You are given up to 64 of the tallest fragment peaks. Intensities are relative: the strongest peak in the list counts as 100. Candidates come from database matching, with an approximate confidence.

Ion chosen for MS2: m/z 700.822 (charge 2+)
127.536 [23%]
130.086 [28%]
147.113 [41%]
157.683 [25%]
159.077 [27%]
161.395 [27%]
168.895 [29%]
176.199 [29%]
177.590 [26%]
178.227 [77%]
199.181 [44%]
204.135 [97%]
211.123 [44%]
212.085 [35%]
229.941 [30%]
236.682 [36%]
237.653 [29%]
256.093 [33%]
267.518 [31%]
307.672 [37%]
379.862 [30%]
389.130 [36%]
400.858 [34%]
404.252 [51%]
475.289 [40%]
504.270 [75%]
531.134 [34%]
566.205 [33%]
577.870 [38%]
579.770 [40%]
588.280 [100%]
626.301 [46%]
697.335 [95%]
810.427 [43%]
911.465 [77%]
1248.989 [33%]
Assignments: 130.086 is y1-NH3, 147.113 is y1, 159.077 is b2, 256.093 is b3-H2O, 389.130 is b4, 626.301 is y5, 697.335 is y6, 810.427 is y7, 911.465 is y8
Proposed sequence: ASDDTTLAGM(+15.99)FQK
Probability: 0.99
PTMs: oxidation on M10 | Intensity explained: 28% | Backbone bonds with an ion: 7 of 12 | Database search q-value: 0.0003 | Species: Plasmodium berghei | Order taken from the database: A1-S2, G9-Q12

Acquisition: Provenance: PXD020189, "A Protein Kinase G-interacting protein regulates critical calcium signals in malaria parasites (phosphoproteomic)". The sample comes from Plasmodium berghei ANKA. Conditions of this sample: strain: ANKA. enzyme=trypsin. The instrument in this experiment was Orbitrap Fusion Lumos.